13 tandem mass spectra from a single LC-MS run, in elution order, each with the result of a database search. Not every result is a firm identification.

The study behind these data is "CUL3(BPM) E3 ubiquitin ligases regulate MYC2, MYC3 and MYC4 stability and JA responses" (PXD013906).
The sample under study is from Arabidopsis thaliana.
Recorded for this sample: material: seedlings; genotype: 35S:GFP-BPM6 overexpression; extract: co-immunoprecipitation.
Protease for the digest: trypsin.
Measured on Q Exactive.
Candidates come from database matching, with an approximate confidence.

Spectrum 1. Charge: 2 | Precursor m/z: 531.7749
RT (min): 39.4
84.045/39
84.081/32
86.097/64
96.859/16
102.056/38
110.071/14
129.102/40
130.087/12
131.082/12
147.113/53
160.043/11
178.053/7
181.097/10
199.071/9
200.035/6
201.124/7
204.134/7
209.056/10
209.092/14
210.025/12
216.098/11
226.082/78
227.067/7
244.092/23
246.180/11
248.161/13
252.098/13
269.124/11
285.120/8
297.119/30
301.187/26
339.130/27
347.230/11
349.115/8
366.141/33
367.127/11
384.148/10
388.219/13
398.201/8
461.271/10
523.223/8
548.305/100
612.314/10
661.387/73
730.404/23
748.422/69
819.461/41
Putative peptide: ENASLSNTVK
Assignment confidence: confident, 99%
Peak labels: y1 147.113; y2 246.180; y3 347.230; y4 461.271; y5 548.305; y6 661.387; y7 748.422; y8 819.461; b2 244.092; y1-H2O 129.102; y1-NH3 130.087; y7-H2O 730.404; b2-H2O 226.082; b2-NH3 227.067; b3-H2O 297.119; b4-H2O 384.148; a1 102.056; a2 216.098; internal SL 201.124; Imm-E-H2O 84.045; Imm-K-NH3 84.081; Imm-L/I 86.097

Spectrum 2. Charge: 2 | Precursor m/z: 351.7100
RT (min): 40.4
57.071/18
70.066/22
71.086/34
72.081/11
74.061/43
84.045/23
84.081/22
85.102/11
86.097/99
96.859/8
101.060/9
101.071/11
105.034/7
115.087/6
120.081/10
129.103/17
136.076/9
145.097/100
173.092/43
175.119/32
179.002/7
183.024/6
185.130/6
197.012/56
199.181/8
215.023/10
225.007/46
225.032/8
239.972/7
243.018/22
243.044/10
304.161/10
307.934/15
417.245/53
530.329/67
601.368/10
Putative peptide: TATGPKK
Assignment confidence: leaning, 75%
Also possible: anything else - doubtful, 25%
Peak labels: y5 530.329; y6 601.368; b2 173.092; y1-H2O 129.103; a1 74.061; a2 145.097; Imm-P 70.066; Imm-K-NH3 84.081

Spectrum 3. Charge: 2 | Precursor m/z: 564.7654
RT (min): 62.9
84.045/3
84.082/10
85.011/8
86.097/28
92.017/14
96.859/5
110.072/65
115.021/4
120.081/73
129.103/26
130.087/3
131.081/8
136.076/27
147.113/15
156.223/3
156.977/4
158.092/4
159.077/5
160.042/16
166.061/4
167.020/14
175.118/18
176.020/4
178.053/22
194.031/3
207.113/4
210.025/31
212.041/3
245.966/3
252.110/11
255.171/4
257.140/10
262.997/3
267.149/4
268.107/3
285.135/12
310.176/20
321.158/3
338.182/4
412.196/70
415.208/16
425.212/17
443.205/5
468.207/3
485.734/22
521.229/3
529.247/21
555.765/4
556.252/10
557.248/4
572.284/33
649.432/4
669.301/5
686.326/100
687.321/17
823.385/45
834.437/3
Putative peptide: ASFHNFSYR
Assignment confidence: confident, 99%
Peak labels: y1 175.118; y2 338.182; y3 425.212; y4 572.284; y5 686.326; y6 823.385; y6^2 412.196; y7^2 485.734; y8^2 529.247; b2 159.077; b4 443.205; b5 557.248; y1-NH3 158.092; y2-NH3 321.158; y5-NH3 669.301; a2 131.081; a4 415.208; precursor-H2O^2 555.765; precursor-NH3^2 556.252; internal HN 252.110; internal FH-CO 257.140; internal FH 285.135; Imm-H 110.072; Imm-F 120.081; Imm-Y 136.076

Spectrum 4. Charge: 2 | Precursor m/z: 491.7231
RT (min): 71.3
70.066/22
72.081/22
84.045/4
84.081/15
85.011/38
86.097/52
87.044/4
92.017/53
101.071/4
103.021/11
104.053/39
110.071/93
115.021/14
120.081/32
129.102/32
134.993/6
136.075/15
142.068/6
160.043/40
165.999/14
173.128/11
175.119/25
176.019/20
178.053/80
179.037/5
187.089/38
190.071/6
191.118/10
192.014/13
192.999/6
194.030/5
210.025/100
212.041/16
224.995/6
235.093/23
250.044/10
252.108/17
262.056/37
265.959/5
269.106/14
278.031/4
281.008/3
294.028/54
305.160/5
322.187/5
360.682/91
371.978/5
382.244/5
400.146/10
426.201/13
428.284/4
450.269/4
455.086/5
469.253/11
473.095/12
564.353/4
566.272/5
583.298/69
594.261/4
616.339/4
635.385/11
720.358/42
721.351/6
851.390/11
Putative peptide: MMHNFFR
Assignment confidence: confident, 99%
Peak labels: y1 175.119; y2 322.187; y3 469.253; y4 583.298; y5 720.358; y5^2 360.682; y6 851.390; y6^2 426.201; b3 400.146; y2-NH3 305.160; y4-NH3 566.272; a2 235.093; Imm-M 104.053; Imm-H 110.071; Imm-F 120.081

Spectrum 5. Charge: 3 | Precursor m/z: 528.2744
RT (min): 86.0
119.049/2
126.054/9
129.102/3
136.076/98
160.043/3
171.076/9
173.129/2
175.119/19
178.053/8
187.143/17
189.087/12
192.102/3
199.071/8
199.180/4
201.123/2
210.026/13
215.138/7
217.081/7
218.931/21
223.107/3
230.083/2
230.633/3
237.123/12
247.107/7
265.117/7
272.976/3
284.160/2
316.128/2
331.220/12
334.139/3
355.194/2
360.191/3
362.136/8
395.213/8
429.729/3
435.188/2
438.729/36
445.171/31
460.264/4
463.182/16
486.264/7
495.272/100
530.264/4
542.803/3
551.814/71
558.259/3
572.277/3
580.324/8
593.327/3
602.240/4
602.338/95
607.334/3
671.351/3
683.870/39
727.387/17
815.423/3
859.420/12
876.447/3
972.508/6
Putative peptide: ESYTILSTVEERR
Assignment confidence: confident, 99%
Peak labels: y1 175.119; y2 331.220; y3 460.264; y3^2 230.633; y6^2 395.213; y7 876.447; y7^2 438.729; y8^2 495.272; y9^2 551.814; y10^2 602.338; y11^2 683.870; y12^2 727.387; b2 217.081; y4-NH3 572.277; y5-NH3 671.351; y7-NH3 859.420; y7-H2O^2 429.729; y8-NH3 972.508; y8-H2O^2 486.264; y9-H2O^2 542.803; y10-H2O^2 593.327; b2-H2O 199.071; b3-H2O 362.136; b4-H2O 463.182; a2 189.087; internal LS-CO 173.129; internal TI-CO 187.143; internal LS 201.123; internal TI 215.138; internal YT-CO 237.123; internal YT-H2O 247.107; internal YT 265.117; Imm-Y 136.076

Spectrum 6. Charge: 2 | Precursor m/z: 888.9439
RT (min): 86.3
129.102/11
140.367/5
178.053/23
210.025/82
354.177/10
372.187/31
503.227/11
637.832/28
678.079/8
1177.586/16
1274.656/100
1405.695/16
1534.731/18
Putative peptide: NKEMPPEYAAVMIQR
Assignment confidence: fairly confident, 90%
Peak labels: y11 1274.656; y11^2 637.832; y12 1405.695; y13 1534.731; b3 372.187; b4 503.227; b3-H2O 354.177

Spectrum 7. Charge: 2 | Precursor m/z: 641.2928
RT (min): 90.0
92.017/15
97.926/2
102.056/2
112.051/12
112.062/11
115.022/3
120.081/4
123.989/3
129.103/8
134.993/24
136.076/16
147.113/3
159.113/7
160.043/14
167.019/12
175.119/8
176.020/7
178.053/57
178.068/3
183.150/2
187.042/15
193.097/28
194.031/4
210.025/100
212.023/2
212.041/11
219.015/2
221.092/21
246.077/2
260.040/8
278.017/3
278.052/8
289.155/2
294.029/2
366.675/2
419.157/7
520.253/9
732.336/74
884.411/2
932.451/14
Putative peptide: GYESIPDMVDR
Assignment confidence: confident, 98%
Peak labels: y1 175.119; y4 520.253; y6 732.336; y6^2 366.675; y8 932.451; b2 221.092; b4-H2O 419.157; a2 193.097; Imm-E 102.056; Imm-Y 136.076

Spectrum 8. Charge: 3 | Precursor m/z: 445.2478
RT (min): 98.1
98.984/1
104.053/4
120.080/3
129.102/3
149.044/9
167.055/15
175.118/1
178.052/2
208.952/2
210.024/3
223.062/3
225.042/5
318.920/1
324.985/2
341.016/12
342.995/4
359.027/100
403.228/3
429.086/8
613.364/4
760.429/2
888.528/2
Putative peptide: MNSIKFPILDR
Assignment confidence: fairly confident, 90%
Peak labels: y1 175.118; y3 403.228; y5 613.364; y6 760.429; y7 888.528; Imm-M 104.053; Imm-F 120.080

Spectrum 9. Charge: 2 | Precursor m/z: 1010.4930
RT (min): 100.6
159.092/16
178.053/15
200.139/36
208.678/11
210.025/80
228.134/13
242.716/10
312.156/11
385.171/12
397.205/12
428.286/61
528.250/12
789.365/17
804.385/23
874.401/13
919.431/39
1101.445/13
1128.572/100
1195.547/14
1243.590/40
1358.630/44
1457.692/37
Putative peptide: QVTSFVDDPNLSC[Carbamidomethyl]EPALK
Assignment confidence: fairly confident, 90%
Peak labels: y4 428.286; y7 804.385; y10 1128.572; y11 1243.590; y12 1358.630; y13 1457.692; b2 228.134; b3-NH3 312.156; b8-H2O 874.401; a2 200.139

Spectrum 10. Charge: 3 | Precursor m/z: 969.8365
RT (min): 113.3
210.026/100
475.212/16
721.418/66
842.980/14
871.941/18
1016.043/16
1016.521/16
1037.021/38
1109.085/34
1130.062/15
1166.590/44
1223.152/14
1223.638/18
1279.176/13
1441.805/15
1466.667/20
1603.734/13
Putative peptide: VAYELDSVSGSDKDPNREFLLLQGVR
Assignment confidence: tentative, 60%
Also possible: anything else - tentative, 40%
Peak labels: y12 1441.805; y12^2 721.418; y14^2 842.980; y18^2 1016.043; y20^2 1109.085; y21^2 1166.590; y22^2 1223.152; b14 1466.667

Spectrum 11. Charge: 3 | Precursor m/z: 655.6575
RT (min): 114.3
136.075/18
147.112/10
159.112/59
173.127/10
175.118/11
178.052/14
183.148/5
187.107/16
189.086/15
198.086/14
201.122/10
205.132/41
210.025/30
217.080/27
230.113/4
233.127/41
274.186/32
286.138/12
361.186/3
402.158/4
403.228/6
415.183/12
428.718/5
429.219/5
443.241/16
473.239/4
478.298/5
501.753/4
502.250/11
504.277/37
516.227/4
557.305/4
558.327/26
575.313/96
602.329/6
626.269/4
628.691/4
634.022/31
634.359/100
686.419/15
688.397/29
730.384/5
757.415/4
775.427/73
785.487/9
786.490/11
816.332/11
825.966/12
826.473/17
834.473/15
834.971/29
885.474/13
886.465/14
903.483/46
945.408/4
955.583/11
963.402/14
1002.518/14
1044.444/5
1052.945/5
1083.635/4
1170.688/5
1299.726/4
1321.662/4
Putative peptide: ADVETQGDFVQSLATEVR
Assignment confidence: confident, 99%
Peak labels: y1 175.118; y2 274.186; y3 403.228; y4 504.277; y5 575.313; y6 688.397; y7 775.427; y8 903.483; y12 1321.662; b3 286.138; b4 415.183; b5 516.227; b8 816.332; b9 963.402; y5-H2O 557.305; y7-H2O 757.415; y8-H2O 885.474; y8-NH3 886.465; y8-H2O^2 443.241; b6-H2O 626.269; internal TQGD 402.158

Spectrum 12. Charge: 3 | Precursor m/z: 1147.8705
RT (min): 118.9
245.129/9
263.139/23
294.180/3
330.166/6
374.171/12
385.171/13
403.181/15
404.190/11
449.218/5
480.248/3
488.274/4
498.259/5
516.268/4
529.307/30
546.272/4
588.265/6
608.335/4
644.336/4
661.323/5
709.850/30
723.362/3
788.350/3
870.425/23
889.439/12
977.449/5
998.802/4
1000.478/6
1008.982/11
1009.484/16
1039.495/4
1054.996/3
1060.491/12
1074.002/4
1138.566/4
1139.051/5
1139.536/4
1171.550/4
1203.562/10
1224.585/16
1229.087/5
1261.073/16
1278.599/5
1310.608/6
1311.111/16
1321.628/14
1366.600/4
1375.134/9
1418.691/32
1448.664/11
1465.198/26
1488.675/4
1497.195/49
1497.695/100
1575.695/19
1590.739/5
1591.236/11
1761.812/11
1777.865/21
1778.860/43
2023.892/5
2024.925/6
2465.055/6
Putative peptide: YVWPFEVDIM[Oxidation]EPSREEPPPQEPEDVGPTR
Assignment confidence: confident, 99%
Peak labels: y5 529.307; y6 644.336; y8 870.425; y11 1224.585; y12 1321.628; y12^2 661.323; y13 1418.691; y13^2 709.850; y18^2 1008.982; y21^2 1203.562; y22^2 1261.073; y23^2 1310.608; y24^2 1375.134; y25^2 1448.664; y26^2 1497.195; y27^3 1060.491; b2 263.139; b3 449.218; b4 546.272; b16 2023.892; y18-NH3^2 1000.478; y26-CH4SO^2 1465.198; y26-NH3^2 1488.675; b2-H2O 245.129; internal PFE 374.171; internal PFEVD 588.265; y18^2 13C 1009.484; y23^2 13C 1311.111; y26^2 13C 1497.695

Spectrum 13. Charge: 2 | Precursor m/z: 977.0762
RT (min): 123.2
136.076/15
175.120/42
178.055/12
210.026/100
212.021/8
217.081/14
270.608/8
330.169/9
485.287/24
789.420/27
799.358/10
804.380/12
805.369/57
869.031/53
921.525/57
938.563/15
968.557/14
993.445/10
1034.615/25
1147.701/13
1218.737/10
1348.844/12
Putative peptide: SELQFLALLPSLRPNVR
Assignment confidence: fairly confident, 90%
Peak labels: y1 175.120; y4 485.287; y8 938.563; y12 1348.844; y15^2 869.031; b2 217.081; b3 330.169; b7 789.420; y8-NH3 921.525; y9-NH3 1034.615; y10-NH3 1147.701; y11-NH3 1218.737; precursor-NH3^2 968.557